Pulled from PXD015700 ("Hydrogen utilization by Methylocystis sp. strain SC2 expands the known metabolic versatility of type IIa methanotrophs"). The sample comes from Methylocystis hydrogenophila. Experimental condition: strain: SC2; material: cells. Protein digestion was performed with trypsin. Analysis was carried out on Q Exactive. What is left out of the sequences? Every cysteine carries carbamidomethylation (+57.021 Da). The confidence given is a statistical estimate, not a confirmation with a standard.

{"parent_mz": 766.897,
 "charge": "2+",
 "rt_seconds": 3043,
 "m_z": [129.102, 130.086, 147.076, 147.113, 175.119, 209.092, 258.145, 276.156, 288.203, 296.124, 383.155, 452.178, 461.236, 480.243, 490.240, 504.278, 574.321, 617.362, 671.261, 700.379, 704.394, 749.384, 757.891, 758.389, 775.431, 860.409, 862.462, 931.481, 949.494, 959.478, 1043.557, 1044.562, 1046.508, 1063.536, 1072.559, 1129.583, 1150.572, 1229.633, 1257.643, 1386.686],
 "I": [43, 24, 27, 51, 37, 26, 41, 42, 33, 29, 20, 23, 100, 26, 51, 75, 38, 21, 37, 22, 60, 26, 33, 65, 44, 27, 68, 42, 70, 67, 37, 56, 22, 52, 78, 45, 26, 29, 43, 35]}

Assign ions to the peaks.
y1 +K 147.113
y2 +E 276.156
y4 +GQ 461.236
y5 +I 574.321
y9 1043.557
b4 490.240
b6 +PI 700.379
b7 +C 860.409
b8 +V 959.478
b8^2 480.243
b9 +I 1072.559
b10 +G 1129.583
b11 +Q 1257.643
b12 +E 1386.686
y1-H2O 129.102
y1-NH3 130.086
y2-H2O 258.145
a8 931.481
a9 1044.562
precursor-H2O^2 757.891
precursor-NH3^2 758.389

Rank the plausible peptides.
FRGEPICVIGQEK (very strong)

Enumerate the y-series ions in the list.
y1, y2, y4, y5 and y9.

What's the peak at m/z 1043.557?
The ion observed at m/z 1043.557 is y9. It represents the last 9 residues (PICVIGQEK), charge 1+.

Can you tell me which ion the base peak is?
For m/z 461.236, the assignment is y4: the last 4 residues (GQEK), charge 1+.

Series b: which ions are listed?
b4, b6, b7, b8, b9, b10, b11 and b12.